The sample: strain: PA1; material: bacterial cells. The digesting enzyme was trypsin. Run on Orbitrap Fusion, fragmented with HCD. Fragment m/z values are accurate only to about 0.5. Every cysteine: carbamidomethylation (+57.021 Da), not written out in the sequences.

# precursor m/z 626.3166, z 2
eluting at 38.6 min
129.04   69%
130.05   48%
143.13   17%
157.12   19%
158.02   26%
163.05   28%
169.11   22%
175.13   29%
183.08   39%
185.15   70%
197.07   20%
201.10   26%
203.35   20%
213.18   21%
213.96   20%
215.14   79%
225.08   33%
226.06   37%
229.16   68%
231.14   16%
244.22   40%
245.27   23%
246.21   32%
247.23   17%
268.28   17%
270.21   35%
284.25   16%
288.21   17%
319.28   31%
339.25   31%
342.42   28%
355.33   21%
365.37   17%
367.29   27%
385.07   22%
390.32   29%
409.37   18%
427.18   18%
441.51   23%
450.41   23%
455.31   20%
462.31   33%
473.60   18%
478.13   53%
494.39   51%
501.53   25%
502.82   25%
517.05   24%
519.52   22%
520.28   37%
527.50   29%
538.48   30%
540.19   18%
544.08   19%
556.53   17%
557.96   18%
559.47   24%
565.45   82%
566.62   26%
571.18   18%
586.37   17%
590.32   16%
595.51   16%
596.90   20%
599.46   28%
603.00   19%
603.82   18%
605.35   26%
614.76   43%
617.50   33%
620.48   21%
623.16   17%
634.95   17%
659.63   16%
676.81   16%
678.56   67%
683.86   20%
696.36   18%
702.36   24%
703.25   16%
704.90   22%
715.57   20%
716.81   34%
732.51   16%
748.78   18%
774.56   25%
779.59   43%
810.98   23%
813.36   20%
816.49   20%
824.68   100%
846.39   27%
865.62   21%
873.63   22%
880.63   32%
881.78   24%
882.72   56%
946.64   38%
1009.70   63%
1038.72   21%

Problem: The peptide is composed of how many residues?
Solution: The peptide is 11 residues long.

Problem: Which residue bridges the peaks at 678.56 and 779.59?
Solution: The gap comes to 101.03. The residue that fits is threonine (T), residue mass 101.05.

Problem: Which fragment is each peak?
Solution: 175.13 is y1 +R, 246.21 is y2 +A, 494.39 is y4 +TM[+15.9949], 565.45 is y5 +A, 678.56 is y6 +I, 779.59 is y7 +T, 390.32 is y7^2, 880.63 is y8 +T, 1009.70 is y9 +E, 455.31 is b4-H2O, 617.50 is prec-H2O^2, 566.62 is y5 isotope

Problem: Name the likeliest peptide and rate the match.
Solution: EIETTIATM[+15.9949]AR
Probability correct: 0.99

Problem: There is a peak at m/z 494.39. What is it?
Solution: Ion: y4. m/z: 494.39. Corresponds to the last 4 residues (TMAR), charge 1+.

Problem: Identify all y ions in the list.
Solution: y1, y2, y4, y5, y6, y7, y8 and y9.